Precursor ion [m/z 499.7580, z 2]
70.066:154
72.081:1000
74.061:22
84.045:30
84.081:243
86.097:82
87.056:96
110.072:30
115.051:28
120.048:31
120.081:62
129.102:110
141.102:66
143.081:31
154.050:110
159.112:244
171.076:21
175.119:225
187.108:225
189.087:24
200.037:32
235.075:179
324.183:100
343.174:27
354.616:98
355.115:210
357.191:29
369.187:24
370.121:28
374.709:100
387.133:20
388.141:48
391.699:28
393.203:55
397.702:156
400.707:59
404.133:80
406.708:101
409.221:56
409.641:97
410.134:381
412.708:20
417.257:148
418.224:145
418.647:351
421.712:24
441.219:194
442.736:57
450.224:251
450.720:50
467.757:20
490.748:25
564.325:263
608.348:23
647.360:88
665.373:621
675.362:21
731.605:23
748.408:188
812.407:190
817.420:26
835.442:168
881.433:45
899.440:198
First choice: VSM(ox)TFK(gg)R (99%)
Modifications: oxidation on M3 and a diglycine remnant of ubiquitin on K6; Mass error: -0.1 ppm; Intensity explained: 63%; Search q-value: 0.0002; Species: Mus musculus; Order not fixed by the main ion series: none
Labelled peaks: imm(V) 72.081; imm(T) 74.061; imm(F) 120.081; a2 159.112; y1 175.119; b2 187.108; SM(ox) internal 235.075; y4-H2O 2+ 324.183; y5-CH4SO 2+ 374.709; y5-H2O 2+ 397.702; y5 2+ 406.708; y2 417.257; y6-CH4SO 2+ 418.224; y6-H2O 2+ 441.219; y6 2+ 450.224; precursor-CH4SO 2+ 467.757; precursor-H2O 2+ 490.748; y3 564.325; y4-H2O 647.360; y4 665.373; y5-CH4SO 748.408; y5 812.407; y6-CH4SO 835.442; y6-H2O 881.433; y6 899.440

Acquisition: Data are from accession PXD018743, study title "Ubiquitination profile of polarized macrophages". Organism: Mus musculus. Digestion: trypsin. Instrument = Q Exactive; fragmentation = HCD.